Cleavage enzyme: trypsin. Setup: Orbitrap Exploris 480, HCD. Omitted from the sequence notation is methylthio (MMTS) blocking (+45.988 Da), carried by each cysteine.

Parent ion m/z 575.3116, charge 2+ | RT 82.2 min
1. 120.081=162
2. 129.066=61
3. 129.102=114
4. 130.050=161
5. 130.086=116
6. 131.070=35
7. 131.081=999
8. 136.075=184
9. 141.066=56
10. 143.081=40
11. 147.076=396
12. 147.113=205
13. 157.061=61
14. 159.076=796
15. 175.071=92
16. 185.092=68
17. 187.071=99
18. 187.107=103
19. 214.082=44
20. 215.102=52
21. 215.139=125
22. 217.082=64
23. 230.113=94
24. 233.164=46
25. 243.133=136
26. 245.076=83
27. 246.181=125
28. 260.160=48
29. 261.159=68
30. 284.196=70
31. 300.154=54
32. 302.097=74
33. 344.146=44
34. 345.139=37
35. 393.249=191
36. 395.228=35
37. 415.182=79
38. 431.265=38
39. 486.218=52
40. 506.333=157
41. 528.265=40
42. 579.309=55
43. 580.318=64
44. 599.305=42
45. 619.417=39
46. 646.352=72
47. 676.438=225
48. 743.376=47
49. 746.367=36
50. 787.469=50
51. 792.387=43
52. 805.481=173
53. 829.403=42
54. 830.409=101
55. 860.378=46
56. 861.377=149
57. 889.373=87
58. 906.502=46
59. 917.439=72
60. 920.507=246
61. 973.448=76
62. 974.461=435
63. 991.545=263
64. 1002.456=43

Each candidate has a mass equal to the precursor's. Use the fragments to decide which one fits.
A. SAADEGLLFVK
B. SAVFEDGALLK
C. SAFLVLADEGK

Best fit: A
Matched b and y ions stand at 12 for A, 3 for B and 3 for C.

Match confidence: near certain, 99%
Marked peaks: Imm-F at 120.081, y1-H2O at 129.102, y1-NH3 at 130.086, a2 at 131.081, b2-H2O at 141.066, int AA at 143.081, y1 at 147.113, b2 at 159.076, int AD at 187.071, int DE-CO at 217.082, b3 at 230.113, int LF-CO at 233.164, int DE at 245.076, y2 at 246.181, int LF at 261.159, int GLL at 284.196, int EGL at 300.154, int DEG at 302.097, b4 at 345.139, y3 at 393.249, int DEGL at 415.182, int GLLF at 431.265, y4 at 506.333, y5 at 619.417, y6 at 676.438, y7-H2O at 787.469, y7 at 805.481, y8 at 920.507, y9 at 991.545